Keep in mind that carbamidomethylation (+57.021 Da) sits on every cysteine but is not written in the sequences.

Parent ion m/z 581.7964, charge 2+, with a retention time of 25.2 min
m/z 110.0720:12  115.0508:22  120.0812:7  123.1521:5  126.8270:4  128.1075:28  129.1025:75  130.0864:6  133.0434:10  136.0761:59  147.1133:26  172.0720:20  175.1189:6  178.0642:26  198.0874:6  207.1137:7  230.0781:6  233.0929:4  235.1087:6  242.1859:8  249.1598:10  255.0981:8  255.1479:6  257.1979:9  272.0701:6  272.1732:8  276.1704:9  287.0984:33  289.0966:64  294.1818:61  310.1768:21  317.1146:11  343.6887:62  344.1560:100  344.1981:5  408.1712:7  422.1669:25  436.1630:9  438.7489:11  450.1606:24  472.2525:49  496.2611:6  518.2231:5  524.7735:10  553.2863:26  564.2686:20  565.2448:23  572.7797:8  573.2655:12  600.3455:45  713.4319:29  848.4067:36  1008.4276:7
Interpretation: GGGDYLKKPGGGG
Assignment confidence: 99%
Modified residues: none
Monoisotopic mass: 1161.5778 Da
Error: +0.4 ppm
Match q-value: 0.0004
Protein match: 1-acyl-sn-glycerol-3-phosphate acyltransferase alpha (AGPAT1, Q99943)
Protein positions: 271-283
Taxon: Homo sapiens
Measured neutral mass: 1161.578 Da
Order not fixed by the main ion series: P9-G13
Explained peaks: 344.16 [y5], 472.25 [y6], 600.35 [y7], 713.43 [y8], 438.75 [y9^2], 496.26 [y10^2], 524.77 [y11^2], 553.29 [y12^2], 115.05 [b2], 172.07 [b3], 287.10 [b4], 450.16 [b5], 422.17 [a5], 230.08 [int. GGD], 136.08 [imm(Y)]

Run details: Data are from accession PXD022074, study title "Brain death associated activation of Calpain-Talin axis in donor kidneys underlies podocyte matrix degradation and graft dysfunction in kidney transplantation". The sample analysed here came from Homo sapiens. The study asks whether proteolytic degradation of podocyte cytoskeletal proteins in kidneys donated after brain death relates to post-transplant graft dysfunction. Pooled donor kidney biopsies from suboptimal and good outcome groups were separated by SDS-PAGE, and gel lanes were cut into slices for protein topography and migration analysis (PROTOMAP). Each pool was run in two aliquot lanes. Conditions of this sample: run type: fraction series; material: kidney cortex biopsy, pooled; fraction: gel slice 19. Peptides were generated by digestion with trypsin. Tandem mass spectra were obtained on Q Exactive HF.